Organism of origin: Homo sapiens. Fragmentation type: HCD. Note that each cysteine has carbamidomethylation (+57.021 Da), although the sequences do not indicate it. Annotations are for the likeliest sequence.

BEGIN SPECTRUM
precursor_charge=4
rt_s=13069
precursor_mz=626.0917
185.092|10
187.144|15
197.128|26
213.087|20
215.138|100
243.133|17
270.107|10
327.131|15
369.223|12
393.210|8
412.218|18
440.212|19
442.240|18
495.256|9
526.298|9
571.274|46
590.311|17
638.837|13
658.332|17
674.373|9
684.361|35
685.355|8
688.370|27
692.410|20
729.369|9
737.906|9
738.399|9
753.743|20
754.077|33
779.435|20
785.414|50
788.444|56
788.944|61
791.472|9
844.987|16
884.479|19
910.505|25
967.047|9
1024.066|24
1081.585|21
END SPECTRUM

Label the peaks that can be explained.
| m/z | ion |
|---|---|
| 442.24 | y4 |
| 571.27 | y5 +E |
| 684.36 | y6 +L |
| 785.41 | y7 +T |
| 393.21 | y7 2+ |
| 884.48 | y8 +V |
| 788.44 | y14 2+ |
| 844.99 | y15 2+ +L |
| 910.51 | y16 2+ +M |
| 967.05 | y17 2+ +L |
| 1024.07 | y19 2+ +GG |
| 1081.59 | y20 2+ +D |
| 753.74 | y21 3+ +P |
| 243.13 | b2 +EI |
| 674.37 | y12-H2O 2+ |
| 779.44 | y14-H2O 2+ |
| 215.14 | a2 |
| 185.09 | int. PD-CO |
| 197.13 | int. PV |
| 213.09 | int. PD |
| 270.11 | int. PDG |
| 327.13 | int. PDGG |
| 440.21 | int. PDGGL |
| 692.41 | int. PLREPV |
| 754.08 | y21 3+ isotope |
| 788.94 | y14 2+ isotope |

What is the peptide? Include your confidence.
EIPDGGLMLPLREPVVTLEGHTK
Probability: 0.99

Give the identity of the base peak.
That's a2 at m/z 215.138, in other words the first 2 residues (EI), charge 1+, minus CO.

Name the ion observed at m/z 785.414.
The identity of the m/z 785.414 peak is y7: the last 7 residues (TLEGHTK), charge 1+.

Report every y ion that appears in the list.
y4, y5, y6, y7, y8, y14, y15, y16, y17, y19, y20 and y21.